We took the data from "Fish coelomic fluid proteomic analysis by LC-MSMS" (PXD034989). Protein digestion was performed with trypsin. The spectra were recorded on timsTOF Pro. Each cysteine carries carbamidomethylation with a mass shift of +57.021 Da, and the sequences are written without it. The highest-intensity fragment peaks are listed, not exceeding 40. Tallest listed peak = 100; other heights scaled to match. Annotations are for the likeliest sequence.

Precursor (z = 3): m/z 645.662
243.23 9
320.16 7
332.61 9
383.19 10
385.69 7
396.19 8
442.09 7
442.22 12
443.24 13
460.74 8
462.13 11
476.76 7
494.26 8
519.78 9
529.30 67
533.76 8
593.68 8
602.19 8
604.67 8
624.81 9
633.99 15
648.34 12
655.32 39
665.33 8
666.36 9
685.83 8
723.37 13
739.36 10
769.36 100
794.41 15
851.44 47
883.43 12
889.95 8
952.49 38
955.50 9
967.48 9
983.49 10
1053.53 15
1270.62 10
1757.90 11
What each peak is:
y5	529.30
y6 +H	666.36
y7 +G	723.37
y8 +A	794.41
y9 +G	851.44
y10 +T	952.49
y11 +T	1053.53
b4	443.24
b6 +PD	655.32
b7 +N	769.36
b9 +LT	983.49
y6-H2O	648.34
b10-H2O^2	533.76
a9	955.50
internal-PIGD	383.19
Best candidate: SAQRPDNLTTGAGHPIGDK
Confidence: very high
Intensity explained: 64%
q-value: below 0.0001
From protein: Catalase (LOC110493756, A0A8C7RK74)